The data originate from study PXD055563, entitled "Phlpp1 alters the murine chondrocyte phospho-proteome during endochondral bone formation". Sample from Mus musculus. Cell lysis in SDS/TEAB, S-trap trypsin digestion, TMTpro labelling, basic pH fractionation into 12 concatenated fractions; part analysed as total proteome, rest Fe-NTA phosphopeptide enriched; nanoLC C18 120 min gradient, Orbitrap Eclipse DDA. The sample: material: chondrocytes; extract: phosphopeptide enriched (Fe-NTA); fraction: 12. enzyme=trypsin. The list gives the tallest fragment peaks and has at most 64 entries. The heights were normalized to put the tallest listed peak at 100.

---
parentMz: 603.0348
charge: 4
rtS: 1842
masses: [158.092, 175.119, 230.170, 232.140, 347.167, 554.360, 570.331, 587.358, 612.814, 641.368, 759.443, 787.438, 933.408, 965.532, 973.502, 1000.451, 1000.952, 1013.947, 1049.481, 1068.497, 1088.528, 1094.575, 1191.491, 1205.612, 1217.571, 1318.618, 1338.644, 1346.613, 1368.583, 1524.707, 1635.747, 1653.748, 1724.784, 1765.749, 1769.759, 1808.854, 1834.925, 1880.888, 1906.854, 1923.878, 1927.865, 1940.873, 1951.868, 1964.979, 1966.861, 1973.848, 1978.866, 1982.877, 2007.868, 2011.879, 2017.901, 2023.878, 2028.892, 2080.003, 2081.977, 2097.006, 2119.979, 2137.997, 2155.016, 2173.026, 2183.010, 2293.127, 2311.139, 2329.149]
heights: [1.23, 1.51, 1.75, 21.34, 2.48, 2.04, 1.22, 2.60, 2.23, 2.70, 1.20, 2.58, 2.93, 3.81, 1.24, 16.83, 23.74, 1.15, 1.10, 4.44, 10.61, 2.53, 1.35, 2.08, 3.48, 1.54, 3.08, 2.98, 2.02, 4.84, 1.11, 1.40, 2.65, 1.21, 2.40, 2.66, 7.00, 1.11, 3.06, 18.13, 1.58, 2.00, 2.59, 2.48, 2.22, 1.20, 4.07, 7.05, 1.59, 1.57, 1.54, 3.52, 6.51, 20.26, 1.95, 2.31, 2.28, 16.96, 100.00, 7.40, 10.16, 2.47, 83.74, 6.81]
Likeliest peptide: (tmtpro)-GS(ph)RAEGEDEEGK(tmtpro)EDGR (confidence 99%)
Explained intensity: 20%
Backbone bonds with an ion: 10 of 15
Species: Mus musculus
Observed mass: 2408.110 Da
Residues whose order the peaks leave open: G1-S2, G6-E7, D8-E9, G11-E13
Annotated peaks:
158.092	y1-NH3
175.119	y1
232.140	y2
347.167	y3
587.358	b3-H3PO4
787.438	b5-H3PO4
965.532	y6
973.502	b7-H3PO4
1088.528	b8-H3PO4
1094.575	y7
1205.612	y8-H2O
1217.571	b9-H3PO4
1338.644	y9
1346.613	b10-H3PO4
1524.707	y11
1635.747	y12-H2O
1653.748	y12
1724.784	y13
1880.888	y14
1964.979	b13-H3PO4
2080.003	b14-H3PO4